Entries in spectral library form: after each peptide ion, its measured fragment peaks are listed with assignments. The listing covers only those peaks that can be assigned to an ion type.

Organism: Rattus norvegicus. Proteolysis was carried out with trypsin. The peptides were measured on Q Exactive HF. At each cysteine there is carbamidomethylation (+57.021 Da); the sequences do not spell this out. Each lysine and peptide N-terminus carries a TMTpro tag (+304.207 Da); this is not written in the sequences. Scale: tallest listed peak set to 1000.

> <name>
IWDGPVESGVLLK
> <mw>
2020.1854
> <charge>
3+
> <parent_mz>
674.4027
     Mass Rel. Int.       ion
-----------------------------
  155.081        17   int. GP
  169.134        80 int. PV-CO
  197.128        21   int. PV
  244.129        29  int. SGV
  256.093        29 int. ESG-H2O
  274.103        14  int. ESG
  305.215        50 cleaved tag
  326.169        59  int. PVE
  383.192        19 int. GPVE
  390.304        28        a1
  418.299       189        b1
  451.320       591        y1
  564.404       536        y2
  604.378        80        b2
  677.488       375        y3
  719.405       265        b3
  758.417        18    b4-H2O
  776.426      1000        b4
  776.551        53        y4
  833.578        59        y5
  855.469        30    b5-H2O
  873.479       148        b5
  920.610        53        y6
  944.553       146        a6
  954.539        53    b6-H2O
  972.548       317        b6
 1049.653        22        y7
 1083.580        21    b7-H2O
 1101.591       143        b7
 1170.612        24    b8-H2O
 1188.621        35        b8
 1227.634        80    b9-H2O
 1245.644       202        b9
 1316.722        14       a10
 1344.714        49       b10
Reliability: confident